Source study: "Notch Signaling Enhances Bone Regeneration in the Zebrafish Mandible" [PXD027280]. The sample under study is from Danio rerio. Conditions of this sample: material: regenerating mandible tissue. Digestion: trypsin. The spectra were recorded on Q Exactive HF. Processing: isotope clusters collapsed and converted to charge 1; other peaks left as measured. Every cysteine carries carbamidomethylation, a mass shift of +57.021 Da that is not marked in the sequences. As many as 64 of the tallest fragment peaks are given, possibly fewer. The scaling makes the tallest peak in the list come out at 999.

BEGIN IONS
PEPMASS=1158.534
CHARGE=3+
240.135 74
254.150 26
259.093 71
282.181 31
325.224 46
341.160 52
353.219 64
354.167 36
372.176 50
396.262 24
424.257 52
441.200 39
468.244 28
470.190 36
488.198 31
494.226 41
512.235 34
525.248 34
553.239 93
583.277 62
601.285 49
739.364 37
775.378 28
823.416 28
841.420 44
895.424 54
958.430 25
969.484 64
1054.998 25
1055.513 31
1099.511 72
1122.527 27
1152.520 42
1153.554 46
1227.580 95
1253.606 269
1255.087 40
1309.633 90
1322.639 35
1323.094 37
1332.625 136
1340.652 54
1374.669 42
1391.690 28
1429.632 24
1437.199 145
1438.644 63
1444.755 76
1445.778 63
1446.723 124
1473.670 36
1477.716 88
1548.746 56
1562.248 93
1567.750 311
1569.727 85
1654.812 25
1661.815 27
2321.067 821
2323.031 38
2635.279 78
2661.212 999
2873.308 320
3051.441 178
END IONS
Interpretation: EELSAAPDPGWPDCFNSGVFVFRPSNETYGK - fairly confident
Modifications: only the fixed ones; Bonds covered: 8 of 30; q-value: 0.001; Protein: glycogenin glucosyltransferase (gyg1a, Q803Q1); Species: Danio rerio; Precursor neutral mass: 3472.580 Da; Order not shown by the fragments: S4-A6, P7-D8, P9-W11, P12-D13, C14-R23, P24-E27, T28-K31
Ion assignments: 468.244: y4 | 895.424: y8 | 1054.998: y18(2+) | 2321.067: y20 | 2661.212: y23 | 2873.308: y25 | 259.093: b2 | 372.176: b3 | 601.285: b6 | 354.167: b3-H2O | 441.200: b4-H2O | 512.235: b5-H2O | 583.277: b6-H2O | 1152.520: prec-H2O(3+) | 240.135: internal-AAP | 341.160: internal-PGW | 553.239: internal-PDPGW